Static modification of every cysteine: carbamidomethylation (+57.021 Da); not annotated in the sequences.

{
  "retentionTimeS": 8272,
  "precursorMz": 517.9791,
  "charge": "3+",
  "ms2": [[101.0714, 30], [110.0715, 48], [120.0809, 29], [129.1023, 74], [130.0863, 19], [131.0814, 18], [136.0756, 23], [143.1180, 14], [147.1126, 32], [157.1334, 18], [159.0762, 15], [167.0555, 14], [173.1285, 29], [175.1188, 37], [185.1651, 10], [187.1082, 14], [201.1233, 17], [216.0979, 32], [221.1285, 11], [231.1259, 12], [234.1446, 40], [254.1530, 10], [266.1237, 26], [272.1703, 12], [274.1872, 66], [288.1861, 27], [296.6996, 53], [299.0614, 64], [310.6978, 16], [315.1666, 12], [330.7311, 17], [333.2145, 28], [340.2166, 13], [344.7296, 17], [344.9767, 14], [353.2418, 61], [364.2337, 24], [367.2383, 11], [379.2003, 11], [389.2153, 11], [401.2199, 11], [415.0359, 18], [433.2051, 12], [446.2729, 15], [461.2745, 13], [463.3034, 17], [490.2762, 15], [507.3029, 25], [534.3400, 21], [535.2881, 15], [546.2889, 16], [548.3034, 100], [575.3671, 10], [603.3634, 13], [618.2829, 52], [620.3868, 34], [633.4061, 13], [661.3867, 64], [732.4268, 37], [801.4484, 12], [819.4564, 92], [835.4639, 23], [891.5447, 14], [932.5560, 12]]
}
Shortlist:
* LKHQILSALSQVSK (0.99)
Modifications: none; Elemental formula: C69H122N20O20; Share of listed intensity explained: 45%; Cleavages seen: 10 of 13; Protein: Sperm-associated antigen 6 (SPAG6, O75602); Position in protein: 225-238
Fragment assignments: 101.0714 imm(Q) | 110.0715 imm(H) | 129.1023 y1-H2O | 130.0863 y1-NH3 | 147.1126 y1 | 234.1446 y2 | 254.1530 b4++ | 310.6978 b5++ | 315.1666 int(SQV) | 333.2145 y3 | 367.2383 b6++ | 446.2729 b8++ | 461.2745 y4 | 490.2762 b4-NH3 | 507.3029 b4 | 548.3034 y5 | 603.3634 b5-NH3 | 620.3868 b5 | 661.3867 y6 | 732.4268 y7 | 801.4484 y8-H2O | 819.4564 y8 | 891.5447 b8

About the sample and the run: The sample was obtained from Homo sapiens. Sample conditions: material: ejaculated spermatozoa. Digestion enzyme: trypsin. Which fragmentation method? HCD.